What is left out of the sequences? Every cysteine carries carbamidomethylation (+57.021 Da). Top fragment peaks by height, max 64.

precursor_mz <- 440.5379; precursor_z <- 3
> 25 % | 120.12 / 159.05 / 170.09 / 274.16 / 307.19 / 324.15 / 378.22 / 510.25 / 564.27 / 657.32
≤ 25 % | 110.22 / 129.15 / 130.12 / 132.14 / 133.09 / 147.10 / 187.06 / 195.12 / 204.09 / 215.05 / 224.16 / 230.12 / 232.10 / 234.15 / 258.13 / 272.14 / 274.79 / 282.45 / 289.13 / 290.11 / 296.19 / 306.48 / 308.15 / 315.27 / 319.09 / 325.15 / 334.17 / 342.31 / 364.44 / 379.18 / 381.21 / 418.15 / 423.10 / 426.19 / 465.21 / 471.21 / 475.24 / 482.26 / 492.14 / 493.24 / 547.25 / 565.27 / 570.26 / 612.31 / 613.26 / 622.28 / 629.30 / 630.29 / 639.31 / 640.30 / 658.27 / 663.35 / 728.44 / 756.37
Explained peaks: 110.22 [Imm-H], 120.12 [Imm-F], 129.15 [y1-H2O], 130.12 [y1-NH3], 147.10 [y1], 159.05 [Imm-W], 289.13 [y2-H2O], 296.19 [a2], 307.19 [y2], 324.15 [b2], 378.22 [y3], 379.18 [y3 isotope], 381.21 [b3], 482.26 [a4], 492.14 [b4-H2O], 510.25 [b4], 547.25 [y4-NH3], 564.27 [y4], 565.27 [y4 isotope], 639.31 [b5-H2O], 657.32 [b5], 658.27 [b5 isotope], 663.35 [y5], 756.37 [b6]
First choice: WHGEFVWACK
How sure: confident
Mods: only the fixed ones; Chemical formula: C63H82N16O14S; Share of listed intensity explained: 63%; Residues whose order the peaks leave open: W1-H2

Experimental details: The study covers Rhizobium sp. Leaf68 and Sphingomonas sp. Leaf257. Two leaf commensal bacteria, Sphingomonas Leaf257 and Rhizobium Leaf68, were recovered from Arabidopsis phyllosphere after mono- or co-colonization and their proteomes compared. Growth on agar served as a reference to in planta conditions. The aim was to test whether co-occurrence shifts proteome allocation. Peptides were generated by digestion with trypsin. How were the spectra acquired? On Orbitrap Fusion, using HCD. MS2 resolution: low (0.5 m/z tolerance).